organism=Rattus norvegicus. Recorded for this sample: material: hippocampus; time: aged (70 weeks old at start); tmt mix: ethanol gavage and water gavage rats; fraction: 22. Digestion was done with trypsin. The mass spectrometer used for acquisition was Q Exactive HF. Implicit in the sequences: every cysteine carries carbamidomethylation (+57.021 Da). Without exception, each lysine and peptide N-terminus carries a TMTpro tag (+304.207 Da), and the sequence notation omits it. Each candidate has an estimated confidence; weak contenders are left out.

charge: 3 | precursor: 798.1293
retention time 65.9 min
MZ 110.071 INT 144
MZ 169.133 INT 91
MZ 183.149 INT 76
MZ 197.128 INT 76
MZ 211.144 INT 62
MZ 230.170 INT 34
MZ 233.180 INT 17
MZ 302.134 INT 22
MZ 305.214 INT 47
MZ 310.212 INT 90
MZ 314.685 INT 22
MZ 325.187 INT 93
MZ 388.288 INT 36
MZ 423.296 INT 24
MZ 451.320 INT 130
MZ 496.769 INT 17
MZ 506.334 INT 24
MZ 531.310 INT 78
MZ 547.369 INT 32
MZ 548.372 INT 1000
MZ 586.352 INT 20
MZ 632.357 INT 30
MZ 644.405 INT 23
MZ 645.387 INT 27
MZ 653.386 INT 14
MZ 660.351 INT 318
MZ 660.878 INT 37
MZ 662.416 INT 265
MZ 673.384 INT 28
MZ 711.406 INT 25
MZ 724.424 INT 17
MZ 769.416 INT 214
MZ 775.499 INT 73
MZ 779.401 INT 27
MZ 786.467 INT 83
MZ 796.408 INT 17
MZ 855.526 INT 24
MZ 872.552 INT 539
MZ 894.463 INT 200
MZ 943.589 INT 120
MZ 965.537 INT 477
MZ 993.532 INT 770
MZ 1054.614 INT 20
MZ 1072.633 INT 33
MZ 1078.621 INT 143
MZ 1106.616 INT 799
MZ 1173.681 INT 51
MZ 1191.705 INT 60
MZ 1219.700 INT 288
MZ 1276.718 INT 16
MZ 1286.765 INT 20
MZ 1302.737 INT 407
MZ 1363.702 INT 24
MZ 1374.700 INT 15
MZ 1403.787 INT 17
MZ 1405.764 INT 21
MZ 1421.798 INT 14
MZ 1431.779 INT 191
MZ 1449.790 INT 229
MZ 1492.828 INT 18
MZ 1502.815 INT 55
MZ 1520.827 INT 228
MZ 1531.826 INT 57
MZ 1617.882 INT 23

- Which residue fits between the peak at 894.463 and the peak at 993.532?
  The gap is 99.069, which matches valine (V), residue mass 99.068.

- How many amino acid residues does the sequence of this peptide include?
  16 residues in total.

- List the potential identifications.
  PEEHPVLLTEAPLNPK [very strong]

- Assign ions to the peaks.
  - immonium H, 110.071
- int(PV-CO), 169.133
- int(PL-CO), 183.149
- int(PV), 197.128
- int(PL), 211.144
- int(TEA), 302.134
- cleaved tag, 305.214
- int(PVL), 310.212
- int(PLN), 325.187
- int(PVLL), 423.296
- y1, 451.320
- b2, 531.310
- y2, 548.372
- a3, 632.357
- y3-H2O, 644.405
- y3-NH3, 645.387
- int(PVLLTE), 653.386
- b3, 660.351
- b9^2, 660.878
- y3, 662.416
- y4, 775.499
- b4-H2O, 779.401
- y5-NH3, 855.526
- y5, 872.552
- b5, 894.463
- y6, 943.589
- a6, 965.537
- b6, 993.532
- y7-H2O, 1054.614
- y7, 1072.633
- a7, 1078.621
- b7, 1106.616
- y8, 1173.681
- a8, 1191.705
- b8, 1219.700
- y9, 1286.765
- b9-H2O, 1302.737
- a10, 1421.798
- b10-H2O, 1431.779
- b10, 1449.790
- a11, 1492.828
- b11-H2O, 1502.815
- b11, 1520.827
- b12, 1617.882

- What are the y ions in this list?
  y1, y2, y3, y4, y5, y6, y7, y8 and y9.

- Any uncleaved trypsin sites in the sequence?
  Count: 0.

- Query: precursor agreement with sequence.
  Calculated m/z 798.1292 implies an error of +0.1 ppm.